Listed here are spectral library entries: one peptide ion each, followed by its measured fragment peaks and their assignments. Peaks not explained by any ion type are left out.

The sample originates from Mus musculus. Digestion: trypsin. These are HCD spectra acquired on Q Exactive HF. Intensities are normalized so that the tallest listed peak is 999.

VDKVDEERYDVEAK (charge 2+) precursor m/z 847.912
102.055 32 Imm-E
112.087 45 Imm-R-NH3
129.102 999 y1-H2O
130.086 226 y1-NH3
147.113 326 y1
200.139 82 y2-H2O
215.103 59 b2
218.150 507 y2
325.189 55 b3-H2O
329.182 118 y3-H2O
347.192 65 y3
414.273 30 a4
424.255 48 b4-H2O
442.266 113 b4
446.262 90 y4
564.242 31 int. ERYD
625.286 90 b10(2+)
739.349 39 b12(2+)
740.871 94 y12(2+)
774.857 32 b13(2+)
798.380 41 y13(2+)
1009.485 49 y8
1138.529 82 y9
1235.558 45 y10-H2O
1249.558 159 b10
1253.567 176 y10
1348.625 39 b11
1352.630 123 y11
1477.677 104 b12
Probability correct: 99%

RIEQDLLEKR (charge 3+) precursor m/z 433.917
101.071 99 Imm-Q
102.055 79 Imm-E
112.087 130 Imm-R-NH3
157.108 97 y1-H2O
158.092 646 y1-NH3
175.119 999 y1
191.117 65 b3-H2O(2+)
242.197 79 a2
270.192 182 b2
273.173 70 y4(2+)
286.185 65 y2-NH3
303.213 422 y2
371.238 53 a3
399.233 310 b3
414.244 49 y3-H2O
432.256 364 y3
527.294 112 b4
545.339 417 y4
625.295 126 b5-NH3
642.319 632 b5
658.422 87 y5
755.401 71 b6
Probability correct: 99%